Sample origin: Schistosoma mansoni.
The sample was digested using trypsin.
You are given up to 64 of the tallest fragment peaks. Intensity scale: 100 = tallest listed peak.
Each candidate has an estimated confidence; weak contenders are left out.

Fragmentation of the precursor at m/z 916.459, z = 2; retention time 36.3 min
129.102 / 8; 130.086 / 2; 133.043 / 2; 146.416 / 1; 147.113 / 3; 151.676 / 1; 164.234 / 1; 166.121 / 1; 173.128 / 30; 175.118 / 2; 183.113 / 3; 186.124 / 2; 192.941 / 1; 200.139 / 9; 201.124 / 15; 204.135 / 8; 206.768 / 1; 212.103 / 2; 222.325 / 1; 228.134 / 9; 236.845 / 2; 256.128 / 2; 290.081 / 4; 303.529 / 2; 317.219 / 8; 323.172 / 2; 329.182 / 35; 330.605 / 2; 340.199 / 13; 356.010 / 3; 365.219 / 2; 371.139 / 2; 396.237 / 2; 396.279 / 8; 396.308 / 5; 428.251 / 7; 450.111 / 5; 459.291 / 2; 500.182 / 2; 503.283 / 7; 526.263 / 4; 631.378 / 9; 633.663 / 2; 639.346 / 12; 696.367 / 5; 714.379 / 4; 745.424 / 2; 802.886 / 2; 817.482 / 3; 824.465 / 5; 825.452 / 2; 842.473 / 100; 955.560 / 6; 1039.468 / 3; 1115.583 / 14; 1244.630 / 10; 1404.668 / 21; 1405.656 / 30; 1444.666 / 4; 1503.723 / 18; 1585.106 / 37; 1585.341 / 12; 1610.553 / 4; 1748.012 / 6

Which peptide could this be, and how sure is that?
TVQVC[+57.0215]EC[+57.0215]IPNKGELGK
Chance of being right: 0.99

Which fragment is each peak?
129.102,y1-H2O
130.086,y1-NH3
133.043,immonium C(cam)
147.113,y1
173.128,a2
183.113,b2-H2O
186.124,y2-H2O
200.139,internal VQ-CO
201.124,b2
204.135,y2
212.103,internal PN
228.134,internal VQ
290.081,internal C[+57.0215]E
317.219,y3
329.182,b3
340.199,internal PNK
428.251,b4
450.111,internal C[+57.0215]EC[+57.0215]
503.283,y5
526.263,internal PNKGE
631.378,y6
639.346,internal PNKGEL
745.424,y7
824.465,y8-H2O
825.452,y8-NH3
842.473,y8
955.560,y9
1115.583,y10
1244.630,y11
1404.668,y12
1503.723,y13